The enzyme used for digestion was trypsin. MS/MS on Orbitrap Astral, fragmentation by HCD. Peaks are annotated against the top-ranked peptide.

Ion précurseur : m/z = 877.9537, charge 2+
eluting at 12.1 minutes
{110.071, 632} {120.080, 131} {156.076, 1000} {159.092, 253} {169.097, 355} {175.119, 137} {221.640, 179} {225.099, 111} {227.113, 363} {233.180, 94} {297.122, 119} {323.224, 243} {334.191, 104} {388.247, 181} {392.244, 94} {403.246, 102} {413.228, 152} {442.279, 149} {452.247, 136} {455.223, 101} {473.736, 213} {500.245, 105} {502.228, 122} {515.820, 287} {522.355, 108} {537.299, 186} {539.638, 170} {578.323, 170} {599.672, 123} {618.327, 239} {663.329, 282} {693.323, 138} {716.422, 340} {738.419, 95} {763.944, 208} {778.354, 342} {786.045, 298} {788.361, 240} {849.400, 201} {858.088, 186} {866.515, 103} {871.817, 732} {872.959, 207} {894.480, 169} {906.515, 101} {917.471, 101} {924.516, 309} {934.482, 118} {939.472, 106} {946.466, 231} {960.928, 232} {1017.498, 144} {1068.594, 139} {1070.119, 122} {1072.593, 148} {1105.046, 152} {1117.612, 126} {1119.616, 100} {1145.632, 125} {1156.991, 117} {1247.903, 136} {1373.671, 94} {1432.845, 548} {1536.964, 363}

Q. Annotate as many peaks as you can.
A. y1 +H at 156.076 | y2 +A at 227.113 | y4 +DL at 455.223 | y7 +LAV at 738.419 | y9 +PA at 906.515 | b3 +(+304.21)-DQD at 663.329 | b4 +W at 849.400 | b5 +P at 946.466 | b6 +A at 1017.498 | a1 at 392.244 | imm. H at 110.071 | imm. W at 159.092

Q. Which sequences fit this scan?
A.
* (+304.21)-DQDWPALAVDLAH (99%)

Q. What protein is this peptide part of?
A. Rab3 GTPase-activating protein non-catalytic subunit (RAB3GAP2, Q9H2M9), residues 1249 to 1261.

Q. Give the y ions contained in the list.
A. y1, y2, y4, y7 and y9.

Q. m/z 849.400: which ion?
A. The peak at m/z 849.400 comes from b4, that is, the first 4 residues (DQDW), charge 1+.